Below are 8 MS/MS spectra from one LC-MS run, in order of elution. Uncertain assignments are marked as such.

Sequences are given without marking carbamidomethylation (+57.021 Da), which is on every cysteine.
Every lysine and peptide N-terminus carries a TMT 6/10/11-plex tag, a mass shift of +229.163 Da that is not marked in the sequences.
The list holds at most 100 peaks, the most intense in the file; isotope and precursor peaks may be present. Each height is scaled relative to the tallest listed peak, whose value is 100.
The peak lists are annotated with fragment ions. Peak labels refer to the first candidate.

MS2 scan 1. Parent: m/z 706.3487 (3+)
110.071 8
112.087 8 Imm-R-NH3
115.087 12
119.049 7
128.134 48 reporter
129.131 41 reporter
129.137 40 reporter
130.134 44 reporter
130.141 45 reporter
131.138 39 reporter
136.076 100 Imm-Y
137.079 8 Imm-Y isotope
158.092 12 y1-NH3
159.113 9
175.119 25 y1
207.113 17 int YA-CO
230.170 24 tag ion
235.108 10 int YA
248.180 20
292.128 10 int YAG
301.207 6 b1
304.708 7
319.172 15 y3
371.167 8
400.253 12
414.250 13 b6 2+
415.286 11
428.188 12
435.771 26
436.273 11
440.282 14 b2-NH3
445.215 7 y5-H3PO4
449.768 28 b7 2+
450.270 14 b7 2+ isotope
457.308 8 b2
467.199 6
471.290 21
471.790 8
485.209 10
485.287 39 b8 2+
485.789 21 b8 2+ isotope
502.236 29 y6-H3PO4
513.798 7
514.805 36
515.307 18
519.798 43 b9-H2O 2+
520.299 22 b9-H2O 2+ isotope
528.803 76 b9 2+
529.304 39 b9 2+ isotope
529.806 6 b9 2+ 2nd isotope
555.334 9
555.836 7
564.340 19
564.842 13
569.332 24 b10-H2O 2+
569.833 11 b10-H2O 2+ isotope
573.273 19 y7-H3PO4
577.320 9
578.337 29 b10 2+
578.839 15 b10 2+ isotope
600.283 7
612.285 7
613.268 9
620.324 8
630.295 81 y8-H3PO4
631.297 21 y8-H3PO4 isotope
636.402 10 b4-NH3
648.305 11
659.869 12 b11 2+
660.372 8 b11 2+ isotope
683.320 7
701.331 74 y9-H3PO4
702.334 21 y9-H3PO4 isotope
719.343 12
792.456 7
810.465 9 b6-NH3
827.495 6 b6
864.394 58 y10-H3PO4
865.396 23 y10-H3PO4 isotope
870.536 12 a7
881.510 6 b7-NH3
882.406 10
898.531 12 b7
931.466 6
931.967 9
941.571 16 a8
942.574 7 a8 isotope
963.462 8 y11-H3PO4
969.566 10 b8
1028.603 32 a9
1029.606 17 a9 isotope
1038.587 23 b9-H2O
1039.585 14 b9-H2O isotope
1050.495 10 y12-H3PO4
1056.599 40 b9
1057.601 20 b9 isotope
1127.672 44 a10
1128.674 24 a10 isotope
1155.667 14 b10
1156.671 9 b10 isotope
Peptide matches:
1. ARPVSSAASVYAGAGGS[Phospho]GSR - almost certain
Mass error: -1.1 ppm; Bond coverage: 10 of 19; Order taken from the database: P3-S6, A12-S17, G18-S19

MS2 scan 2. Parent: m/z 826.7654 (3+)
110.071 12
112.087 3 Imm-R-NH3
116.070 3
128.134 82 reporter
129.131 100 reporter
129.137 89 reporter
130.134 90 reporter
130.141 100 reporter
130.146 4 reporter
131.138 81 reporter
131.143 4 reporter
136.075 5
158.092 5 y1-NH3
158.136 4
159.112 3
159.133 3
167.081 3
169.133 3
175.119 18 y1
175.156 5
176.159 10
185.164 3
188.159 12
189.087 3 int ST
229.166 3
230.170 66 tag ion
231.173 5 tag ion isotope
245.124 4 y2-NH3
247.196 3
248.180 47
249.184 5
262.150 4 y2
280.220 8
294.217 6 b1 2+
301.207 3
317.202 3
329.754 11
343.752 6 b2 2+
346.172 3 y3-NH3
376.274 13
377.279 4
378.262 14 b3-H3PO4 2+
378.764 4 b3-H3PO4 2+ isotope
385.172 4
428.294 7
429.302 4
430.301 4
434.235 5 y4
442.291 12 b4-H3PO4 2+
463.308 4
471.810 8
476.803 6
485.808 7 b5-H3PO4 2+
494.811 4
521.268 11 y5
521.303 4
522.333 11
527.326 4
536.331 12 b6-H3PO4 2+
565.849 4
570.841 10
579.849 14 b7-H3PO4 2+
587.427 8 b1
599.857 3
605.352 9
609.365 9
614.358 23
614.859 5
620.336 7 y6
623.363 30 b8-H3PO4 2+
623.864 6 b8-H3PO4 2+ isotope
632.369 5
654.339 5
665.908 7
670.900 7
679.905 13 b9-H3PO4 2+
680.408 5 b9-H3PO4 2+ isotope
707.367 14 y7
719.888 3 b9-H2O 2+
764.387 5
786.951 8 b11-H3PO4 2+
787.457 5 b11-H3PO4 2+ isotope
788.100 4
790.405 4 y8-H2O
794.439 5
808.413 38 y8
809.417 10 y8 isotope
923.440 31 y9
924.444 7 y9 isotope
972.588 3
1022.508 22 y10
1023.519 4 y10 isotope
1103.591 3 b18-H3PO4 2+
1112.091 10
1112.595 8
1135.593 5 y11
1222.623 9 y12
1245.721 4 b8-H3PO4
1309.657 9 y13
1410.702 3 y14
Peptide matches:
1. KVS[Phospho]QSTSSLVDTSVSATSR - highly likely
2. KVSQS[Phospho]TSSLVDTSVSATSR - less likely
Same sequence; the site is what is uncertain.
Mass error: -1.5 ppm; Bond coverage: 15 of 18; Order taken from the database: S3-S5, A16-T17

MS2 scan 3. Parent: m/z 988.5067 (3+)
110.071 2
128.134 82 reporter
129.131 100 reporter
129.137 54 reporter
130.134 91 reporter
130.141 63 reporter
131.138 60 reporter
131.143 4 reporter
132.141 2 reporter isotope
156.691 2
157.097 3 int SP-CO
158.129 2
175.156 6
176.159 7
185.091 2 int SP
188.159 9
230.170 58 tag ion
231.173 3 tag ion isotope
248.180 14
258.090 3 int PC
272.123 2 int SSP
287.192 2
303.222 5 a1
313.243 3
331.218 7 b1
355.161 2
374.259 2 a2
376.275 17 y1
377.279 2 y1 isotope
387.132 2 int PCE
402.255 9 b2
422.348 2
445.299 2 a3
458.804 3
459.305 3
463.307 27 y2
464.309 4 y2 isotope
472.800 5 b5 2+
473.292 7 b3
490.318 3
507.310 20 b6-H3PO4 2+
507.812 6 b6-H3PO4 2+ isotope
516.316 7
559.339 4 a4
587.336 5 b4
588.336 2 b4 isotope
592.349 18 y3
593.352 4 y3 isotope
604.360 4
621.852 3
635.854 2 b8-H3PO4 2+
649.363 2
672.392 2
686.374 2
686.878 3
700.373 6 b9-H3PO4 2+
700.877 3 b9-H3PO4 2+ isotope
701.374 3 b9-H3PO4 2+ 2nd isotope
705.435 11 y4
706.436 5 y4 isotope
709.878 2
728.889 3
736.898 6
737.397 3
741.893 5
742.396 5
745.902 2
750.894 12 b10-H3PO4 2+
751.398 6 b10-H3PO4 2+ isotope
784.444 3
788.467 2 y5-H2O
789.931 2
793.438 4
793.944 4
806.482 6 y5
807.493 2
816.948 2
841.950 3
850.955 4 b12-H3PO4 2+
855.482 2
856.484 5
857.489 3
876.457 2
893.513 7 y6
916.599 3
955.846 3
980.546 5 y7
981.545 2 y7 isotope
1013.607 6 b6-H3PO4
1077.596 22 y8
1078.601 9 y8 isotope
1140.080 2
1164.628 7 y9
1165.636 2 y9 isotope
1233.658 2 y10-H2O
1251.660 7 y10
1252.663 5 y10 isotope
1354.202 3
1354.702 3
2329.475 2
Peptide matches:
1. TAANKS[Phospho]PCETISSPSSTLESK with an M+1 precursor - almost certain
Bond coverage: 15 of 20; Order taken from the database: S6-I11

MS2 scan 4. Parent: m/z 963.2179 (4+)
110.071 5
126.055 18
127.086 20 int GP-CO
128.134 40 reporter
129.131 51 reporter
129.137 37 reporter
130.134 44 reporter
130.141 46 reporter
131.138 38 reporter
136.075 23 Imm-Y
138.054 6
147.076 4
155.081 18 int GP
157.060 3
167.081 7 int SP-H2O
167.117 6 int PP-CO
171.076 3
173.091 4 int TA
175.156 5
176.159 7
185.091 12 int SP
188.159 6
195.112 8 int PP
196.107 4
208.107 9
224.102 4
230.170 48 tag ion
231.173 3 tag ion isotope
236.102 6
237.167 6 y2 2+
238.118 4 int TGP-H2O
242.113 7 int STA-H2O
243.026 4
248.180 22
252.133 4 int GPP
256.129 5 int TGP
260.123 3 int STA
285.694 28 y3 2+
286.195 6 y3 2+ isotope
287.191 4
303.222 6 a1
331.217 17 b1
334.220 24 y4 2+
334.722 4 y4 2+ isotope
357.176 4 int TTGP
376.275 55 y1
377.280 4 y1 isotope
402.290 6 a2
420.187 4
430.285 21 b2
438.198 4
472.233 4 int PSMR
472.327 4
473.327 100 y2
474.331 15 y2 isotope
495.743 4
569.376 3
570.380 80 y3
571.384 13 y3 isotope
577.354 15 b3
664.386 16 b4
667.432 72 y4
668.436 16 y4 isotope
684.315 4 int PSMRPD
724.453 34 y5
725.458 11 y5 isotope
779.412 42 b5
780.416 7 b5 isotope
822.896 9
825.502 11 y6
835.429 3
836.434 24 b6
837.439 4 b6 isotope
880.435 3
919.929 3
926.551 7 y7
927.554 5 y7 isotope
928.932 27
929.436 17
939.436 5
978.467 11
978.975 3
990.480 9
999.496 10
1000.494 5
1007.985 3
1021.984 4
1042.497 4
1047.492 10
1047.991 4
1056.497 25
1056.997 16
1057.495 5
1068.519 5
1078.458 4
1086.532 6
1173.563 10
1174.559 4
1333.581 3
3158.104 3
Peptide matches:
1. TVFSN[Deamidated]GY[Phospho]SSPSMRPDVSSPPSSSSTATTGPPPK - highly likely
Mass error: +5.3 ppm; Bond coverage: 13 of 32; Order taken from the database: Y7-A26

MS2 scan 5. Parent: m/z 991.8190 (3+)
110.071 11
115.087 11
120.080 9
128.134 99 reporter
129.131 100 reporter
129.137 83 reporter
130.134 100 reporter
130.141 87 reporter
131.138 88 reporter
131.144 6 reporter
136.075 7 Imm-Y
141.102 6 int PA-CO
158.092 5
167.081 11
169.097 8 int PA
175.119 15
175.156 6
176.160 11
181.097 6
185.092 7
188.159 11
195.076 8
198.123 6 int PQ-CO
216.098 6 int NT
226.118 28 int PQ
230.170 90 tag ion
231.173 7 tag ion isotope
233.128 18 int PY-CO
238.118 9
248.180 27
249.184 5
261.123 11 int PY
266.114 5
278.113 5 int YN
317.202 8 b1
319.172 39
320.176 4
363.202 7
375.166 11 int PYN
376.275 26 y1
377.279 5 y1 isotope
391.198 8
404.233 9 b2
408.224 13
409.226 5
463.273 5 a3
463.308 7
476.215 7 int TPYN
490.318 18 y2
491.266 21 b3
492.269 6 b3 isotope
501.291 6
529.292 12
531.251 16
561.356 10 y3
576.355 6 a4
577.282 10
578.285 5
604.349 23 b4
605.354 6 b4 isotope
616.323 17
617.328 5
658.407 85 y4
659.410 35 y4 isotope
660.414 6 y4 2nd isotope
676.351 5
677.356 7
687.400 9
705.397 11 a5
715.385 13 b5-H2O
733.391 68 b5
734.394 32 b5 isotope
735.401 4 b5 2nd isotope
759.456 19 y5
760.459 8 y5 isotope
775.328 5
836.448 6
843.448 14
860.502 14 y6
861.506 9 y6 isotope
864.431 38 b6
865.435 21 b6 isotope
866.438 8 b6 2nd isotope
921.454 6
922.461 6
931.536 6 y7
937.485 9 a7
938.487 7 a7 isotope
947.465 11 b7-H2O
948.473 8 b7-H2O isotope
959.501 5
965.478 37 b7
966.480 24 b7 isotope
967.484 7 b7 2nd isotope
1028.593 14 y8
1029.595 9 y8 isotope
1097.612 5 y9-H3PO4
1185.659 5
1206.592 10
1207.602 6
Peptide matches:
1. SSSLEMTPYNTPQLS[Phospho]PATTPANK - highly likely
2. SSSLEMTPYNT[Phospho]PQLSPATTPANK - less likely
Same sequence; the site is what is uncertain.
Mass error: -8.6 ppm; Bond coverage: 15 of 22; Order taken from the database: P8-S15

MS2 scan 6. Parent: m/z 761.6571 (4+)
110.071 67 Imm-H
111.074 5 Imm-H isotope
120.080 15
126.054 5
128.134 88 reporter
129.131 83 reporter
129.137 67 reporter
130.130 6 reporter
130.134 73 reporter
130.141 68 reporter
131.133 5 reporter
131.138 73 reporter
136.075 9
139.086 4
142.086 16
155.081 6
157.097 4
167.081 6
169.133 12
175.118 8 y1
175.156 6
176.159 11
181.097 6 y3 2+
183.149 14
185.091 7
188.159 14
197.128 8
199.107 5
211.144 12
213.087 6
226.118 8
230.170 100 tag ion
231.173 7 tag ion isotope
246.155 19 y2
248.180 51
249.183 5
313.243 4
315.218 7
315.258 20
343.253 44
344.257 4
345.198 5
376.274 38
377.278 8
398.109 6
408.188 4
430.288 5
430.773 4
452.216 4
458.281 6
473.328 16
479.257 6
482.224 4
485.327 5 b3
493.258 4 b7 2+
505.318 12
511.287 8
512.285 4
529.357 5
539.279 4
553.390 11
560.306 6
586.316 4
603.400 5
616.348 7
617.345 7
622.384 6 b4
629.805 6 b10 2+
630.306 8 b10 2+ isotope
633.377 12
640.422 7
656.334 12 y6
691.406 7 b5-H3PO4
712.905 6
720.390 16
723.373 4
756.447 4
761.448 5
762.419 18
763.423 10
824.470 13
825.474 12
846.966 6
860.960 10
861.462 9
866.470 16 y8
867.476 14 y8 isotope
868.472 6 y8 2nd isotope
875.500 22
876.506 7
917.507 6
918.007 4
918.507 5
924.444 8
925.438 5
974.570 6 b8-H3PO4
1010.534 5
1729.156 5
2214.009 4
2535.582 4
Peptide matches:
1. AALHS[Phospho]PVSEGAPVIPPSSGLPLPTPDAR with an M+1 precursor - highly likely
Bond coverage: 9 of 27; Order taken from the database: A1-L3, S5-V7, S8-G10, A11-L20, P21-L22, P23-P25

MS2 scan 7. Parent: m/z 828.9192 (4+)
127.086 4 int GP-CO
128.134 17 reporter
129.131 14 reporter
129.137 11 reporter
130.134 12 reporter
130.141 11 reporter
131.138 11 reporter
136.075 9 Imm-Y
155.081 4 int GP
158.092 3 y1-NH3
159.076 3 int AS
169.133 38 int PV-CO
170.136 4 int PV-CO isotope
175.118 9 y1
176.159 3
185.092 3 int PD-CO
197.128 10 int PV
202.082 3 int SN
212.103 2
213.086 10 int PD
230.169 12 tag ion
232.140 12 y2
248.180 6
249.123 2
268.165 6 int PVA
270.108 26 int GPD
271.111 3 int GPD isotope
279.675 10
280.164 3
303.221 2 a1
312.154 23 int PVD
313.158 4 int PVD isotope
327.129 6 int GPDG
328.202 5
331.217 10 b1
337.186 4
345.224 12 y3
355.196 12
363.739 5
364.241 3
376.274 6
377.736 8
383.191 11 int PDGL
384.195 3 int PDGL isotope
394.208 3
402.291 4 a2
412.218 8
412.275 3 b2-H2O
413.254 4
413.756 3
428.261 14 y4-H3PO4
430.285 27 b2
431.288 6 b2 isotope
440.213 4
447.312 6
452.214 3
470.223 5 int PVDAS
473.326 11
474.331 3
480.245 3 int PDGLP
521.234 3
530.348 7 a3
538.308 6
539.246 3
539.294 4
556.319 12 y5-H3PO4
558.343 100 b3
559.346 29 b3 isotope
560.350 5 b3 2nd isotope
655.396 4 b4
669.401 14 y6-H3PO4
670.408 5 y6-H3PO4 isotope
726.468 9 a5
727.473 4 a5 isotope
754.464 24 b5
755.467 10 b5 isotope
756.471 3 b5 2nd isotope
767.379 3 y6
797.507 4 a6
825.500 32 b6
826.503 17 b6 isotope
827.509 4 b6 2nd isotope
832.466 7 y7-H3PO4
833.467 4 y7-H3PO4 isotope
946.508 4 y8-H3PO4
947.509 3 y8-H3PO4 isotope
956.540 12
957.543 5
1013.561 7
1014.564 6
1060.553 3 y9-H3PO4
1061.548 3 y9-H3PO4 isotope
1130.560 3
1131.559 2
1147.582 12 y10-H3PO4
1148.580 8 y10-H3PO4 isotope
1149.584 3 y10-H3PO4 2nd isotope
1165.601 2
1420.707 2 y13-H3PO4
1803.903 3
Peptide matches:
1. TVQPVAM[Oxidation]GPDGLPVDASSVSNNYIQT[Phospho]LGR with an M+1 precursor - almost certain
Bond coverage: 10 of 28; Order taken from the database: M7-Y23, I24-T26

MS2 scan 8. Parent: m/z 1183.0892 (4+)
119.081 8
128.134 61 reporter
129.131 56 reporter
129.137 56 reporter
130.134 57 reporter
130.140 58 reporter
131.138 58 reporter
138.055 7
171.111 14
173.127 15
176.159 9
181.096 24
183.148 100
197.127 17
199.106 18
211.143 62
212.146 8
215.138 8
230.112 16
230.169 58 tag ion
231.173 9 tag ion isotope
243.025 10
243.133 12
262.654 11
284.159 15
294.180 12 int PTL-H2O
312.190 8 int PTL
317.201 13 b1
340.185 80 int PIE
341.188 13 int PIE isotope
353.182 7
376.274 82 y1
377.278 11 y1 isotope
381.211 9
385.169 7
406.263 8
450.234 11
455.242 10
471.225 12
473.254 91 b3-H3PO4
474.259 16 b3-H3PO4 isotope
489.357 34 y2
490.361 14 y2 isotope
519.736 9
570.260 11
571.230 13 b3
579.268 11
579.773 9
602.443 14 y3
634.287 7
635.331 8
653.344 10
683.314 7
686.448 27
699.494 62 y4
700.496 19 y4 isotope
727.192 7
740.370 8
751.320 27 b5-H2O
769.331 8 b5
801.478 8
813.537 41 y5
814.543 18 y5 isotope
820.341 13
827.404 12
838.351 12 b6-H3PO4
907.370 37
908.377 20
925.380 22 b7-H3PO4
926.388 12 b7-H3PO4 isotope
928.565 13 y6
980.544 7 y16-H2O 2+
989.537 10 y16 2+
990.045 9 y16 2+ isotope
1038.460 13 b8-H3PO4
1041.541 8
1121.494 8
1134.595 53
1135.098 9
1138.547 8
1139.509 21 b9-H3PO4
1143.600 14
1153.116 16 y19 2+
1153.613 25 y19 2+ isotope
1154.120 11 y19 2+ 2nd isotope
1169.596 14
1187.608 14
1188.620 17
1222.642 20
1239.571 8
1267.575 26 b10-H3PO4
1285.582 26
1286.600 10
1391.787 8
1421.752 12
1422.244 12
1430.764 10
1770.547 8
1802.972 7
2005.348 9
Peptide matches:
1. SSS[Phospho]PTS[Phospho]SLTQPIEM[Oxidation]PTLSSSPTEERPTVGPGQQDNPLLK with an M+1 precursor - less likely
2. SSS[Phospho]PTSS[Phospho]LTQPIEM[Oxidation]PTLSSSPTEERPTVGPGQQDNPLLK with an M+1 precursor - less likely
3. SS[Phospho]SPTS[Phospho]SLTQPIEM[Oxidation]PTLSSSPTEERPTVGPGQQDNPLLK with an M+1 precursor - less likely
4. SS[Phospho]SPTSS[Phospho]LTQPIEM[Oxidation]PTLSSSPTEERPTVGPGQQDNPLLK with an M+1 precursor - less likely
Same sequence; the site is what is uncertain.

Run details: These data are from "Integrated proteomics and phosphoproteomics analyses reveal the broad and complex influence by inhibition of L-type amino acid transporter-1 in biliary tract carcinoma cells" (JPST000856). Sample species: Homo sapiens. Conditions of this sample: strain: KKU-213; material: biliary tract cancer cells; extract: IMAC phosphopeptide enrichment. The proteins were cleaved with trypsin. The instrument was Q Exactive.